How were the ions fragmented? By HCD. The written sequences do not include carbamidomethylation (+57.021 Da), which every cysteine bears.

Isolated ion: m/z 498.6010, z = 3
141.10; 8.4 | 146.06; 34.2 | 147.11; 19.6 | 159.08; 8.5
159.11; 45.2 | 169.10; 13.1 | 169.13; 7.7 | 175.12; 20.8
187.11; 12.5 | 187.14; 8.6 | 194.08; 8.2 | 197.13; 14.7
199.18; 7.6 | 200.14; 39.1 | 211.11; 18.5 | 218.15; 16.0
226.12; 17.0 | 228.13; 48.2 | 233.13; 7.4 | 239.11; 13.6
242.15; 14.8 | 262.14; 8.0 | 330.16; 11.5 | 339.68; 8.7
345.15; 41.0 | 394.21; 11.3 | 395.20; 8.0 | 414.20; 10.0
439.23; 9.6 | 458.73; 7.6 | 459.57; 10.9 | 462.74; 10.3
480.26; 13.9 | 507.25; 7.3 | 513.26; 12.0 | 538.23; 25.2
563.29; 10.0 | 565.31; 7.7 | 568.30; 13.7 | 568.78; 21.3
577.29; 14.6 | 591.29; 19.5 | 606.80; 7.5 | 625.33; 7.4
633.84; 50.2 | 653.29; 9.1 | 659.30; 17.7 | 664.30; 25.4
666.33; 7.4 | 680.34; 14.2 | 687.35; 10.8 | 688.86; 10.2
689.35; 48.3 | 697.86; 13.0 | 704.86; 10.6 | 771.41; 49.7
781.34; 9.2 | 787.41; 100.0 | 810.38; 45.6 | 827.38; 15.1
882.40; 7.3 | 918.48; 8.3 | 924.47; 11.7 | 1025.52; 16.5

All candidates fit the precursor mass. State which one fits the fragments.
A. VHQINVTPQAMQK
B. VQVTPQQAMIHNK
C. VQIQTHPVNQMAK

C fits best. Ion types: b and y; matched: 3 for A, 4 for B and 13 for C.

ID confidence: 99%
What each peak is: y1 +K (147.11); y2 +A (218.15); y5 +NQM (591.29); y7 +PV (787.41); y7++ (394.21); y8 +H (924.47); y8++ (462.74); y9 +T (1025.52); y9++ (513.26); y10++ +Q (577.29); y11++ +I (633.84); y12++ +Q (697.86); b2 +VQ (228.13); y10-NH3++ (568.78); y12-H2O++ (688.86); y12-NH3++ (689.35); b2-NH3 (211.11); a2 (200.14); internal-PV-CO (169.13); internal-PV (197.13); internal-TH (239.11); internal-QI (242.15); internal-PVNQ (439.23); internal-IQTH (480.26)